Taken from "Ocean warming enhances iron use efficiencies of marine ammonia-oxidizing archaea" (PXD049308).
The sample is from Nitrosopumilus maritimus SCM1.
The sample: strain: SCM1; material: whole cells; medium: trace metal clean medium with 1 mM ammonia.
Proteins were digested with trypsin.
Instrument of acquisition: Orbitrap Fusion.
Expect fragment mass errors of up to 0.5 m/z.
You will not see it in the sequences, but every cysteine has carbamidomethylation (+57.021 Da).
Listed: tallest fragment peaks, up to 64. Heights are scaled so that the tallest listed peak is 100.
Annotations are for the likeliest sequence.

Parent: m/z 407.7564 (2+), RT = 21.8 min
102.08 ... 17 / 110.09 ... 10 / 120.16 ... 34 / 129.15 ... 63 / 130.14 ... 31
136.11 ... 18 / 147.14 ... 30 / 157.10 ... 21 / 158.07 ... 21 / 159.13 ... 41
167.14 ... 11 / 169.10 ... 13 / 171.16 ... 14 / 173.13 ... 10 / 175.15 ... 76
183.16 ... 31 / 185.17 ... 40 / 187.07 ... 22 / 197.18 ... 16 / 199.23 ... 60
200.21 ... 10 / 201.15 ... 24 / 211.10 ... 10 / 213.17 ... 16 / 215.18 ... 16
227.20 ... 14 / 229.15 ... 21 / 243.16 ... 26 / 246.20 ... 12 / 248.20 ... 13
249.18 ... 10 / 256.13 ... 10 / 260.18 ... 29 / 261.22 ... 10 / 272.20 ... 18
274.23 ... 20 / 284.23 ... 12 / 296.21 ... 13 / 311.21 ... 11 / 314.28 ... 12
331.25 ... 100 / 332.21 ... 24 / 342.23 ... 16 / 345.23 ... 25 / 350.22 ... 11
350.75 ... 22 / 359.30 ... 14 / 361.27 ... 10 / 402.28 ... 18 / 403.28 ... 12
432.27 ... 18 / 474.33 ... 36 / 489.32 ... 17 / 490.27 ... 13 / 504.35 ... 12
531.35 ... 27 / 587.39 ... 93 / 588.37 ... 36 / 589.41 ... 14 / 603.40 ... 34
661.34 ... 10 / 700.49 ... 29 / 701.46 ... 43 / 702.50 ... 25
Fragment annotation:
y1-H2O 129.15
y1 147.14
b2-NH3 211.10
y2-NH3 243.16
y2 260.18
y3-NH3 342.23
y3 359.30
y4 474.33
y5 587.39
y5 M+1 588.37
Candidates:
  QVIDVIK | possible
  QVIDVLK | unlikely
  IGIVGDLK | unlikely